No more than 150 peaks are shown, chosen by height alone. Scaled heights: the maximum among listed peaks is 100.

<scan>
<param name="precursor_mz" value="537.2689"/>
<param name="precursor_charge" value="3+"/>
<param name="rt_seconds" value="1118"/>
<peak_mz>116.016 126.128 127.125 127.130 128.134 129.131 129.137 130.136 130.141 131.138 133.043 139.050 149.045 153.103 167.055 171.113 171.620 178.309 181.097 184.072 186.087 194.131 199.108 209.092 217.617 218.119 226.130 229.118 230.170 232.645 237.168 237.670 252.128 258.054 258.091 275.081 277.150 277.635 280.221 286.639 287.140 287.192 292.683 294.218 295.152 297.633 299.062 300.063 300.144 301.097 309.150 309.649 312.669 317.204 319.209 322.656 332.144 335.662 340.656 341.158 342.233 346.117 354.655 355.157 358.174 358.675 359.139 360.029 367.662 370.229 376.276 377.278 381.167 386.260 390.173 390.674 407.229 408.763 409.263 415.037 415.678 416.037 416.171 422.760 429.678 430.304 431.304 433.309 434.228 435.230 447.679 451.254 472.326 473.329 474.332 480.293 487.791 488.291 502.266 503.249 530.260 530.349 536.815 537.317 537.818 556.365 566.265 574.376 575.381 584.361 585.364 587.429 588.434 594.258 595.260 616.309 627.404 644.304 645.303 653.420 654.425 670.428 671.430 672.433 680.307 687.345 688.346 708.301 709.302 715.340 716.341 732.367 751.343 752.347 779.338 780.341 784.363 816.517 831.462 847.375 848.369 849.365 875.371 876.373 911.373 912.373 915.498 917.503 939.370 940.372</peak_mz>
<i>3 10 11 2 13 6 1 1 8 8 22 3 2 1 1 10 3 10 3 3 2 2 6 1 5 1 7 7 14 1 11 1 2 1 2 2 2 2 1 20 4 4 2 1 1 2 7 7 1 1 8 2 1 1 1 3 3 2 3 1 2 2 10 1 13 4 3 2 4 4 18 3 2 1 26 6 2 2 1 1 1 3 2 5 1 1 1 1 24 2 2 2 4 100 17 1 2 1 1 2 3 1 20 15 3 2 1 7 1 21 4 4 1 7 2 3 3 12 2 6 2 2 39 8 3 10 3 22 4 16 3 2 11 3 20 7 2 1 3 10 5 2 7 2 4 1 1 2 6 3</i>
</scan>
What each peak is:
376.276,y1 +K[TMT6plex]
473.329,y2 +P
237.168,y2^2
574.376,y3 +T
671.430,y4 +P
831.462,y5 +C[Carbamidomethyl]
287.192,b1 +[TMT6plex]-G
434.228,b2 +M[Oxidation]
594.258,b3 +C[Carbamidomethyl]
708.301,b4 +N
779.338,b5 +A
939.370,b6 +C[Carbamidomethyl]
556.365,y3-18
653.420,y4-18
407.229,y5-18^2
370.229,b2-64
530.260,b3-64
644.304,b4-64
715.340,b5-64
875.371,b6-64
566.265,a3
680.307,a4
751.343,a5
911.373,a6
171.113,internal-PT-28
181.097,internal-PT-18
186.087,internal-NA
199.108,internal-PT
258.091,internal-C[Carbamidomethyl]P
275.081,internal-C[Carbamidomethyl]N
346.117,internal-C[Carbamidomethyl]NA
359.139,internal-C[Carbamidomethyl]PT
133.043,imm(C(cam))
230.170,cleaved tag
126.128,reporter
127.125,reporter
127.130,reporter
128.134,reporter
129.131,reporter
129.137,reporter
130.136,reporter
130.141,reporter
131.138,reporter
237.670,y2^2 M+1
377.278,y1 M+1
435.230,b2 M+1
474.332,y2 M+1
575.381,y3 M+1
595.260,b3 M+1
645.303,b4-64 M+1
654.425,y4-18 M+1
672.433,y4 M+1
709.302,b4 M+1
716.341,b5-64 M+1
752.347,a5 M+1
780.341,b5 M+1
876.373,b6-64 M+1
912.373,a6 M+1
940.372,b6 M+1
Rank 1: [TMT6plex]-GM[Oxidation]C[Carbamidomethyl]NAC[Carbamidomethyl]PTPK[TMT6plex] [very high]
Calculated monoisotopic mass: 1608.7828 Da
Error: +1.3 ppm
Matched intensity: 60%
Bonds covered: 9 of 9
Neutral mass: 1608.785 Da
Residues the ladder does not order: none

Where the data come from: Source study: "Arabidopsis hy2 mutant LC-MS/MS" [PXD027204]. Sample species: Arabidopsis thaliana. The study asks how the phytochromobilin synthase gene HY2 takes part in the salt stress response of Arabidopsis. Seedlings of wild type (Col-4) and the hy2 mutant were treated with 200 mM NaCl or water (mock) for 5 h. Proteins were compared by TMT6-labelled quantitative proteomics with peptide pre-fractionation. Recorded for this sample: strain: Col-4; material: seedlings; genotype: wild type; medium: half-strength Murashige and Skoog, 1% sucrose, agar; fraction: 5. Proteins were digested with trypsin. Acquisition details: instrument Orbitrap Fusion Lumos, fragmentation HCD.